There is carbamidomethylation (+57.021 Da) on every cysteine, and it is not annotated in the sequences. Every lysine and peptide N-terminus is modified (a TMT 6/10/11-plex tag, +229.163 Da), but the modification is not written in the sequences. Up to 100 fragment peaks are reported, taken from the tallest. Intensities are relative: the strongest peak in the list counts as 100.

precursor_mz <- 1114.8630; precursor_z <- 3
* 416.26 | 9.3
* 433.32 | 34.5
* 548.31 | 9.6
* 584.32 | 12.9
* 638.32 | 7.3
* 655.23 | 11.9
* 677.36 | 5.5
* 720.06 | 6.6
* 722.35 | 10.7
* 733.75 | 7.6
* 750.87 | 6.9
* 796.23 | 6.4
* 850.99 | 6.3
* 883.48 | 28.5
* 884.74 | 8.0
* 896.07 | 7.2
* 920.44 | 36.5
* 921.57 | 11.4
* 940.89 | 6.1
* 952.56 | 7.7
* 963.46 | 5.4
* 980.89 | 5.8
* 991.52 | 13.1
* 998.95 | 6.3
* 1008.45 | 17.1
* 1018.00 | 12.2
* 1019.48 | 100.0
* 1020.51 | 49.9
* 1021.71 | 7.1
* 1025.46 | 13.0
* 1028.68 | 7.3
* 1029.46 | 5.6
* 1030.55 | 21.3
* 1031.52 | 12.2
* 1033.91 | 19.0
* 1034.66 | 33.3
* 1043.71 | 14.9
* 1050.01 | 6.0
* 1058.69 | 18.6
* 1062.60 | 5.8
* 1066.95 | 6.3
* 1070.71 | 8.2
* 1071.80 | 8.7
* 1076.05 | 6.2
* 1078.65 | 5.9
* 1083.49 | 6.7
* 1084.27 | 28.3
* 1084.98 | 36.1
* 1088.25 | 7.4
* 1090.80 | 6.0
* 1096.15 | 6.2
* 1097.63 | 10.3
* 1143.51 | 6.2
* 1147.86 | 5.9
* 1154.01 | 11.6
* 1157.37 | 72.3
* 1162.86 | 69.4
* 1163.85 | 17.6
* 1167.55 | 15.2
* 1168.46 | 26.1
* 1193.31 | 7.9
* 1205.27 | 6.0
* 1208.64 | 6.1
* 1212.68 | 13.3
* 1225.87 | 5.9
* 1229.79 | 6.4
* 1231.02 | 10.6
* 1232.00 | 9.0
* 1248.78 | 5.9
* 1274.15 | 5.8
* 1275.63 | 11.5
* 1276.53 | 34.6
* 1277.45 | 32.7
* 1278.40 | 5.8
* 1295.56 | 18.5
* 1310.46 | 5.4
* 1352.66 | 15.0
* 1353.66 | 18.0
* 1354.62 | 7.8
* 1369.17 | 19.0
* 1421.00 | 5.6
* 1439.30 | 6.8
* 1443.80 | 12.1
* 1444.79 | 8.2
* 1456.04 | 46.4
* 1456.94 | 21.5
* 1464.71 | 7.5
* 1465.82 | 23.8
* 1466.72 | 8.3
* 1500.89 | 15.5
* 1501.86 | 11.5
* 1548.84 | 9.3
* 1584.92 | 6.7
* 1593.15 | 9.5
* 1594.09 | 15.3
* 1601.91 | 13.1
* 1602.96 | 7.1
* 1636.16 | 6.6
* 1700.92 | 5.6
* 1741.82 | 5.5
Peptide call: WSCQEVPCPGTCSVLGGAHFSTFDGK, probability 99%
Calculated monoisotopic mass: 3341.5673 Da | Intensity explained: 48% | Cleavages seen: 13 of 25 | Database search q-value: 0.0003 | Source protein: Mucin-5AC (MUC5AC, P98088) | Position in protein: 423-448 | Organism: Homo sapiens | Measured neutral mass: 3341.567 Da | Order not shown by the fragments: S2-E5, P7-C8, P9-V14, G17-A18, T22-F23, G25-K26
Assignments:
* 416.26 = b1
* 433.32 = y2
* 548.31 = y3
* 584.32 = y8^2+
* 883.48 = y6
* 920.44 = b5
* 921.57 = b5 M+1
* 991.52 = a6
* 1019.48 = b6
* 1020.51 = b6 M+1
* 1030.55 = y7
* 1031.52 = y7 M+1
* 1033.91 = y18^2+
* 1157.37 = b19^2+
* 1162.86 = y20^2+
* 1167.55 = y8
* 1231.02 = b20^2+
* 1274.15 = b21^2+
* 1276.53 = b8
* 1277.45 = b8 M+1
* 1295.56 = y10
* 1352.66 = y11
* 1456.04 = b24^2+
* 1465.82 = y12
* 1466.72 = y12 M+1

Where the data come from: This sample is of Homo sapiens origin. Sample details: material: bronchoalveolar lavage fluid supernatant; mixed groups: active TB pretreatment and end of treatment in one TMT set; extract: albumin and IgG depleted, C18 StageTip fractionated peptides; fraction: fraction 7. Proteins were proteolysed with trypsin. Spectra from Orbitrap Fusion Lumos, fragmentation method CID. MS2 resolution: low (0.5 m/z tolerance).